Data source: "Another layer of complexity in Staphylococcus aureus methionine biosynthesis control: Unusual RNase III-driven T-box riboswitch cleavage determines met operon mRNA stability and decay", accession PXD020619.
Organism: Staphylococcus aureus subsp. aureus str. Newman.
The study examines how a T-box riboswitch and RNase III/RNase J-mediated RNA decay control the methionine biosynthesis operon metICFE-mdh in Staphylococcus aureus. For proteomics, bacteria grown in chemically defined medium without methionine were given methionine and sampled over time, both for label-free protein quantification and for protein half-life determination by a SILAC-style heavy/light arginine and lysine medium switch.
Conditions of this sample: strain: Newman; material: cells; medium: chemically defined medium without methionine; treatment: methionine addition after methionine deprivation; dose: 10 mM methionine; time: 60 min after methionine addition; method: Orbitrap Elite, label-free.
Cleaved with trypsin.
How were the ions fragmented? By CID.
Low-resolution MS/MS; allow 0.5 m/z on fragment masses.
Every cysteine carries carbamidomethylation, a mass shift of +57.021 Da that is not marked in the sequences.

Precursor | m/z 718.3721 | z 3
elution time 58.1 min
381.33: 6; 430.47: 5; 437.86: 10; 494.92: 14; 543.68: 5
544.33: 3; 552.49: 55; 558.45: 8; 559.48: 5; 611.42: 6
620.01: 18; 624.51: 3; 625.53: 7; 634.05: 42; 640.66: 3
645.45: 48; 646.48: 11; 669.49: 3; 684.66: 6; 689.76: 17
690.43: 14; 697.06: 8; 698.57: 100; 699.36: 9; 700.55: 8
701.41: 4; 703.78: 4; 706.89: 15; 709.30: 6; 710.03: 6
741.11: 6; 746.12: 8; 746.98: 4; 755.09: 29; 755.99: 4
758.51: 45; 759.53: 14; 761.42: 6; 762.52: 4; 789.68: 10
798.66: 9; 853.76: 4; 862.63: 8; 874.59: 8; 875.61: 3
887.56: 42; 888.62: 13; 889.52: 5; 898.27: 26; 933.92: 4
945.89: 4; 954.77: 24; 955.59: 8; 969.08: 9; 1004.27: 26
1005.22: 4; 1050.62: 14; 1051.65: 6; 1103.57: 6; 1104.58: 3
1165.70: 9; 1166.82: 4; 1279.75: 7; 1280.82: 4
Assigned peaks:
381.33,b7^2
430.47,y4
437.86,b8^2
494.92,b9^2
544.33,b5-18
552.49,b10^2
558.45,y5
634.05,b11^2
645.45,y6
646.48,y6 isotope
690.43,b6
697.06,y12^2
698.57,b12^2
755.09,b13^2
758.51,y7
759.53,y7 isotope
761.42,b7
798.66,b14^2
862.63,b15^2
874.59,b8
875.61,b8 isotope
887.56,y8
888.62,y8 isotope
898.27,b16^2
954.77,b17^2
1004.27,b18^2
1050.62,y9
1051.65,y9 isotope
1103.57,b10
1104.58,b10 isotope
1165.70,y10
1166.82,y10 isotope
1279.75,y11
1280.82,y11 isotope
Candidates:
#1 SSLHHQALNDYEISQAIVK, probability 99%
Modifications: none
Matched intensity: 76%
Bond coverage: 13 of 18
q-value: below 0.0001
Protein match: Uncharacterized protein (NWMN_1381, A0A0H3KGK7)
Residues: 109-127
Species: Staphylococcus aureus
Residues the ladder does not order: S1-Q6